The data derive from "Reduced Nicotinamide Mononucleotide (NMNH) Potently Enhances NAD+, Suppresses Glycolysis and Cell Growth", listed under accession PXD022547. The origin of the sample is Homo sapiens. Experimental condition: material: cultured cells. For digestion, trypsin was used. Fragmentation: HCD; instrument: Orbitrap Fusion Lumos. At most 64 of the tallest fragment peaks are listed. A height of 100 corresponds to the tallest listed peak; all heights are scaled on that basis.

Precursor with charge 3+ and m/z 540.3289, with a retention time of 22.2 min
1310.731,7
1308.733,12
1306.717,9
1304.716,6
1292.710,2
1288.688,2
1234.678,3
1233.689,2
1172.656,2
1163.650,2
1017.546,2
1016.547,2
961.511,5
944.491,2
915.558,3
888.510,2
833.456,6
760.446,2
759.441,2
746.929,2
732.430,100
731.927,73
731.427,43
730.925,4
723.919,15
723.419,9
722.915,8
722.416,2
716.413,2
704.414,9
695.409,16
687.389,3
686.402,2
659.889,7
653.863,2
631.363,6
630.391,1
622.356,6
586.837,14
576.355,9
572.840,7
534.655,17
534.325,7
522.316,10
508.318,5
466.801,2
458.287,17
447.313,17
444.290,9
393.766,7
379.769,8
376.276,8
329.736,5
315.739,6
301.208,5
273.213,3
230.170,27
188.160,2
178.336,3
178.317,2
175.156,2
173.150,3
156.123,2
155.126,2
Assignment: (tmt)-AK(tmt)QEQEAK(tmt), confident, 99%
Modifications: a TMT 6/10/11-plex tag on the N-terminus, a TMT 6/10/11-plex tag on K2 and a TMT 6/10/11-plex tag on K8; Formula: C62[13C]12H126N15[15N]3O21; Monoisotopic mass: 1617.9659 Da; Precursor mass error: -0.6 ppm; Backbone bonds with an ion: 7 of 7; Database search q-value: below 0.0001; Residues the ladder does not order: none
Assigned peaks: 230.170 cleaved tag; 273.213 a_1; 301.208 b_1; 329.736 b_2(2+); 376.276 y_1; 393.766 b_3(2+); 447.313 y_2; 458.287 b_4(2+); 522.316 b_5(2+); 534.325 precursor-18(3+); 534.655 precursor-17(3+); 576.355 y_3; 586.837 b_6(2+); 622.356 b_7(2+); 659.889 y_7(2+); 686.402 y_4-18; 687.389 y_4-17; 704.414 y_4; 833.456 y_5; 915.558 b_4; 944.491 y_6-17; 961.511 y_6